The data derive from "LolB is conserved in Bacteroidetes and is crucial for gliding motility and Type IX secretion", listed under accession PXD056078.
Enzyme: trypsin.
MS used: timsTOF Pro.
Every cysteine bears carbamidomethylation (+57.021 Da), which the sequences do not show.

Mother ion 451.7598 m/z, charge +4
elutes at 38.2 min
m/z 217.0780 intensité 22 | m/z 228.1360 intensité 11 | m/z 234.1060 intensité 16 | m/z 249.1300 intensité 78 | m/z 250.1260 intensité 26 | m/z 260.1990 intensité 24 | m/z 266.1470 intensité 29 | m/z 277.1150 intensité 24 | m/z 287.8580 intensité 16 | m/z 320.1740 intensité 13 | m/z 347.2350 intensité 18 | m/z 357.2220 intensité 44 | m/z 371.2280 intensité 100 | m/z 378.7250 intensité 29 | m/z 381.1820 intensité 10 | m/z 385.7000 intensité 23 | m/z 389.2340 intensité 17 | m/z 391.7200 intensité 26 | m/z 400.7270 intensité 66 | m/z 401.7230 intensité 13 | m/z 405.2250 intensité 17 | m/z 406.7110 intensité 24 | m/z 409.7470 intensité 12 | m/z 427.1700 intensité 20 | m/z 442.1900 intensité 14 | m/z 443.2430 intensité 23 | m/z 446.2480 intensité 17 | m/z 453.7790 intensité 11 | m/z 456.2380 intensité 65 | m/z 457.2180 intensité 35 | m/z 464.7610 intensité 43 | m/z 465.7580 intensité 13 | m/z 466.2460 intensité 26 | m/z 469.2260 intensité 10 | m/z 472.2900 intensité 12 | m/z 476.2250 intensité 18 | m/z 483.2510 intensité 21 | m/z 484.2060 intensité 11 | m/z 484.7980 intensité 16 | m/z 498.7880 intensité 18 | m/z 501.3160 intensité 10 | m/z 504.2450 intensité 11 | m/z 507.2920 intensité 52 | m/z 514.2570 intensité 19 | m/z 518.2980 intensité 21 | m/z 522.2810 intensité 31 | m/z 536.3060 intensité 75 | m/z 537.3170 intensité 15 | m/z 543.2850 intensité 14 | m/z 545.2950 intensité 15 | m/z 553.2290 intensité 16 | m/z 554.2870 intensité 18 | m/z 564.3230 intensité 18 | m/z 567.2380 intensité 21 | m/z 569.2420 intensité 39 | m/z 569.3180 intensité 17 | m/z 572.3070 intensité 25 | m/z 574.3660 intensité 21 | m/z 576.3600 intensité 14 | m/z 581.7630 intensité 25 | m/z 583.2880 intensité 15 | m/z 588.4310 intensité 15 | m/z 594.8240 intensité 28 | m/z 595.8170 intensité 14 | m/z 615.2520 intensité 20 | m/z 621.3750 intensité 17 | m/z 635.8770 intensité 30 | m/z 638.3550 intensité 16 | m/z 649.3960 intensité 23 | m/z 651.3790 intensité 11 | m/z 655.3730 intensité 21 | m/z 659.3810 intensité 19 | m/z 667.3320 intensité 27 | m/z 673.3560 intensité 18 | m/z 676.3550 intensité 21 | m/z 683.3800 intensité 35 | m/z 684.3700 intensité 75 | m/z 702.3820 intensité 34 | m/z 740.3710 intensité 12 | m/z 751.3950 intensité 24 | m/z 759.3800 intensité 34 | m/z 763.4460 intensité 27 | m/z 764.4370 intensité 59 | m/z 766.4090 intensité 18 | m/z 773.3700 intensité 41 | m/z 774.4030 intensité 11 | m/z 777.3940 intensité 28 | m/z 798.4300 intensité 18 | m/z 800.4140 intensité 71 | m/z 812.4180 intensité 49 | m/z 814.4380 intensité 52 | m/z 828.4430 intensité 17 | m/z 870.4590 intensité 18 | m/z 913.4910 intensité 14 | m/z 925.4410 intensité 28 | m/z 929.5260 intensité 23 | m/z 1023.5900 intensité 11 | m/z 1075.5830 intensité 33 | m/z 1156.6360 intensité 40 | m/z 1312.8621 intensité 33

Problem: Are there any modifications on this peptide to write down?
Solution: No, none to report.

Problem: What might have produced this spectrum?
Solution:
1. KVTDKEVQINIFEIK [0.99]

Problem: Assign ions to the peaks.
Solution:
- 371.23: y3-H2O+
- 536.31: y4+
- 684.37: b6-NH3+
- 400.73: b7++
- 456.24: b8-NH3++
- 464.76: b8++
- 683.38: b6-H2O+
- 763.45: y6+
- 391.72: b7-H2O++
- 260.20: y2+
- 649.40: y5+
- 518.30: y4-H2O+
- 569.32: b10-H2O++
- 389.23: y3+
- 1023.59: b9-H2O+
- 504.25: internal-NIFE

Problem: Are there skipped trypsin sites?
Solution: It contains 2, located after K1 and K5.

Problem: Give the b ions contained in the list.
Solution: b7 and b8.